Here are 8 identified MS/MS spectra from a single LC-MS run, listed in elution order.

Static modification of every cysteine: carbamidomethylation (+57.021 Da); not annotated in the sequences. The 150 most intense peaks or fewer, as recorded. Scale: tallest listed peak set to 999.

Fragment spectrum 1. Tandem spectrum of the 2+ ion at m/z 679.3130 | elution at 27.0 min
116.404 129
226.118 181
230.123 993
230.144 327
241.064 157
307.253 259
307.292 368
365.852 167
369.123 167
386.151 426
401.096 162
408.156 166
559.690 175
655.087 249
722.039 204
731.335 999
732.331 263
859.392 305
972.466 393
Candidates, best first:
* CPQLQPSENER	0.90
Fragment matches: b(3)-17 (369.12), b(3) (386.15), y(6) (731.34), y(7) (859.39), y(8) (972.47)

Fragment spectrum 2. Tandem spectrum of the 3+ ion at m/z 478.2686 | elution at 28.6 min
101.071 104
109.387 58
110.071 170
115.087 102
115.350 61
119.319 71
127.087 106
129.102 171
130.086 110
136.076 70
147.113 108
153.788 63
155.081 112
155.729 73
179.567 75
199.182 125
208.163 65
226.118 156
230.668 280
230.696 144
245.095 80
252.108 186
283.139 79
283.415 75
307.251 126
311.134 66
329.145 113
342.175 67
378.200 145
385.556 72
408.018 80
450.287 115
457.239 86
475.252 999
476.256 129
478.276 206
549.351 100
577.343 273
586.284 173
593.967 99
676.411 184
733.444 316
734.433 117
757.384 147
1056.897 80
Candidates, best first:
* LLNHVVGPQPGSSK	0.90
Fragment matches: imm Q (101.07), imm H (110.07), GP-28 internal (127.09), y(1)-18 (129.10), y(1)-17 (130.09), y(1) (147.11), GP internal (155.08), a(2) (199.18), PQ internal (226.12), NH internal (252.11), GPQ internal (283.14), PGSS internal (329.15), y(7)-17^2 (342.18), y(4) (378.20), y(5)-18 (457.24), y(5) (475.25), y(5)+i (476.26), a(5) (549.35), b(5) (577.34), y(6)-17 (586.28), b(6) (676.41), b(7) (733.44), y(8) (757.38)

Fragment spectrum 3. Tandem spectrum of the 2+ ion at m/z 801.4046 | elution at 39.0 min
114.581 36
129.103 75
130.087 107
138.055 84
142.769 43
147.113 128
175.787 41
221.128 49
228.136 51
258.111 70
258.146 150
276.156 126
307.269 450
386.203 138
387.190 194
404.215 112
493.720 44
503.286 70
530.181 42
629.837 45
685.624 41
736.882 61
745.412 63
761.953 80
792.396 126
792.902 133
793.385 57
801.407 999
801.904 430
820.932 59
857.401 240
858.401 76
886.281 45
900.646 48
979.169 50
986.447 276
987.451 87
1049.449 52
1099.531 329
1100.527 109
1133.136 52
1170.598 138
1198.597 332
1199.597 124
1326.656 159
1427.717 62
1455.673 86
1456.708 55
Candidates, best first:
* EVDRLEDELVQEK	0.99
Fragment matches: y(1)-18 (129.10), y(1)-17 (130.09), y(1) (147.11), VQ internal (228.14), QE internal (258.11), y(2)-18 (258.15), y(2) (276.16), y(3)-18 (386.20), y(3)-17 (387.19), y(3) (404.22), y(4) (503.29), y(10)^2 (629.84), y(12)^2 (736.88), y(6) (745.41), precursor-18^2 (792.40), precursor-18^2+i (792.90), precursor^2 (801.41), precursor^2+i (801.90), b(7) (857.40), b(7)+i (858.40), b(8) (986.45), b(8)+i (987.45), b(9) (1099.53), b(9)+i (1100.53), a(10) (1170.60), b(10) (1198.60), b(10)+i (1199.60), b(11) (1326.66)

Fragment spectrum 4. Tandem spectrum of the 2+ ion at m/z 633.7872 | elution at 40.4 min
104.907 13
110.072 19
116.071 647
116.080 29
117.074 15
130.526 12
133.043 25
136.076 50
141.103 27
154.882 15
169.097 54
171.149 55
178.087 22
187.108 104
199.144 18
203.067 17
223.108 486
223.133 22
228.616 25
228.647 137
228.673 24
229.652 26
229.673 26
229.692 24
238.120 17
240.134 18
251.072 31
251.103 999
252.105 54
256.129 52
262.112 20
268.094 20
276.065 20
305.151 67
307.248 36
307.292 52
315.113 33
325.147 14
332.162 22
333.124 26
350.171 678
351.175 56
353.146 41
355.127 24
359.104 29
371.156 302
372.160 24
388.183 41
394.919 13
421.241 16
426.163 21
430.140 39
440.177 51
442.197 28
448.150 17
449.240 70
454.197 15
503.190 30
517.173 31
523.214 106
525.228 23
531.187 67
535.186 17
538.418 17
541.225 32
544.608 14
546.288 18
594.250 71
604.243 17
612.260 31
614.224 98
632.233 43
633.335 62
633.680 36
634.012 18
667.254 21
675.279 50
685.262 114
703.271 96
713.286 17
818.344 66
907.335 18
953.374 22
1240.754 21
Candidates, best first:
* SYVVPASDCTAP	0.99
Fragment matches: y(1) (116.07), y(1)+i (117.07), imm C(cam) (133.04), imm Y (136.08), y(2)-18 (169.10), VV-28 internal (171.15), y(2) (187.11), VV internal (199.14), SD internal (203.07), a(2) (223.11), PAS-18 internal (238.12), b(2) (251.10), b(2)+i (252.11), PAS internal (256.13), DC internal (276.07), CTA-18 internal (315.11), b(3)-18 (332.16), CTA internal (333.12), b(3) (350.17), b(3)+i (351.18), PASD internal (371.16), PASD internal+i (372.16), DCTA internal (448.15), b(4) (449.24), PASDC internal (531.19), b(5) (546.29), PASDCT internal (632.23), y(7)-18 (703.27)

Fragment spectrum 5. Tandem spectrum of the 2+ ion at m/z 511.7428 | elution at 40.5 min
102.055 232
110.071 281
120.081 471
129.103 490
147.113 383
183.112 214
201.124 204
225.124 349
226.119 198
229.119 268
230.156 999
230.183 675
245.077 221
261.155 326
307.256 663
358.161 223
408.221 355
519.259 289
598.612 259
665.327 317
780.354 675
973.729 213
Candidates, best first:
* [Acetyl]-SLDEQFNK	0.99
Fragment matches: a(1) (102.06), imm F (120.08), y(1)-18 (129.10), y(1) (147.11), LD-28 internal (201.12), b(2)-18 (225.12), LD internal (229.12), DE internal (245.08), y(2) (261.16), b(3) (358.16), y(3) (408.22), y(4)-17 (519.26), y(5) (665.33), y(6) (780.35)

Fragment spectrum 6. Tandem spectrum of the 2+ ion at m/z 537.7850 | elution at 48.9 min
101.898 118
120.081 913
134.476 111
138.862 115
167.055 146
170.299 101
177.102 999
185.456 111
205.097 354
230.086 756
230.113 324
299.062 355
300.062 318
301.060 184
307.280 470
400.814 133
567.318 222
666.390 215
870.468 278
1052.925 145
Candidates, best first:
* GFGFVTFTAK	0.90
Fragment matches: imm F (120.08), a(2) (177.10), b(2) (205.10), y(5) (567.32), y(6) (666.39), y(8) (870.47)

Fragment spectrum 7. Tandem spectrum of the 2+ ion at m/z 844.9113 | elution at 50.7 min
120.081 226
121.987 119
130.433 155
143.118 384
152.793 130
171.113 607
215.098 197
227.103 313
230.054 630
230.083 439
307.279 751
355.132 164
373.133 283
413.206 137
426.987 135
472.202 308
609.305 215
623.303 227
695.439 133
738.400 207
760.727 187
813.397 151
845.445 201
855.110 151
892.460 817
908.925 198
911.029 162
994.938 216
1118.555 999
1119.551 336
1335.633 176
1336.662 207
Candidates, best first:
* AVVDGEPEPSVEWFK	0.90
Fragment matches: imm F (120.08), a(2) (143.12), b(2) (171.11), EPSV internal (413.21), y(4) (609.31), y(7) (892.46), y(9) (1118.56), y(9)+i (1119.55)

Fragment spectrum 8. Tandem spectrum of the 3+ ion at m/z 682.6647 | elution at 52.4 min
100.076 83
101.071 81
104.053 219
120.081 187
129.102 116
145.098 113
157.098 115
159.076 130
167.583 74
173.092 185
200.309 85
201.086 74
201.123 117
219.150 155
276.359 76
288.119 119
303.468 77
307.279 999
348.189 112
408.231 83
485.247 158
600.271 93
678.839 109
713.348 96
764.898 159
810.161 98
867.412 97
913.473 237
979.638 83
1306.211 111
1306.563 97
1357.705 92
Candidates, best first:
* ATMSAEVSDLQSLLDHSNK	0.90
Fragment matches: imm Q (101.07), imm M (104.05), y(1)-18 (129.10), a(2) (145.10), b(2) (173.09), SAE internal (288.12), y(3) (348.19), y(4) (485.25), y(5) (600.27), y(12)^2 (678.84), y(6) (713.35), y(8) (913.47)

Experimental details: The biological source of the sample is Ixodes ricinus. Conditions of this sample: material: whole tick protein extract (pooled ticks). The peptides come from proteins digested with trypsin. MS/MS on Q Exactive HF, fragmentation by HCD.